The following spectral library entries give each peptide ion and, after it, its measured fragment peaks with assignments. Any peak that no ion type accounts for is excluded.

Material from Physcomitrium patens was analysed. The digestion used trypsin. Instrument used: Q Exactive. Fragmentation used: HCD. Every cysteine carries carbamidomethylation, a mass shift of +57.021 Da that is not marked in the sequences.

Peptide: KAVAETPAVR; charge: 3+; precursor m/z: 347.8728
102.055; 239 "imm(E)" / 175.119; 434 "y1" / 221.642; 661 "y4++" / 274.188; 237 "y2" / 299.205; 142 "b3"
345.224; 629 "y3" / 425.248; 113 "y4-NH3" / 442.278; 999 "y4" / 499.286; 319 "b5"
Confidence: 99%

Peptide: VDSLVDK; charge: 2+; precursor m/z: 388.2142
129.102; 999 "y1-H2O" / 130.086; 358 "y1-NH3" / 147.113; 551 "y1" / 187.107; 856 "a2" / 215.102; 526 "b2"
244.129; 432 "y2-H2O" / 262.139; 640 "y2" / 284.123; 141 "b3-H2O" / 298.139; 399 "DSL-H2O internal" / 302.134; 247 "b3"
316.151; 280 "DSL internal" / 361.205; 332 "y3" / 415.218; 120 "b4" / 561.321; 498 "y5" / 658.344; 311 "y6-H2O"
Confidence: 99%

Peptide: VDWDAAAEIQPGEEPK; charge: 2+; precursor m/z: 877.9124
159.091; 575 "imm(W)" / 215.102; 162 "b2" / 244.165; 229 "y2" / 302.114; 274 "DW internal" / 373.149; 161 "WDA internal"
413.168; 186 "PGEE internal" / 417.136; 252 "DWD internal" / 656.326; 999 "y6" / 766.367; 154 "y7-H2O" / 767.359; 264 "y7-NH3"
897.467; 271 "y8" / 953.449; 134 "b9-H2O" / 971.448; 122 "b9" / 1026.504; 421 "y9" / 1097.553; 526 "y10"
1168.573; 305 "y11"
Confidence: 99%

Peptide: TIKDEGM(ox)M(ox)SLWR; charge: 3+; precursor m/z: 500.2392
102.055; 206 "imm(E)" / 159.092; 88 "imm(W)" / 175.119; 277 "y1" / 187.144; 999 "a2" / 197.128; 233 "b2-H2O"
215.138; 310 "b2" / 361.199; 149 "y2" / 396.184; 71 "b7++" / 474.279; 117 "y3" / 513.226; 106 "b9++"
561.314; 227 "y4" / 610.789; 233 "y10-CH4SO++" / 642.793; 162 "y10++" / 644.351; 214 "y5-CH4SO" / 708.347; 101 "y5"
Confidence: 99%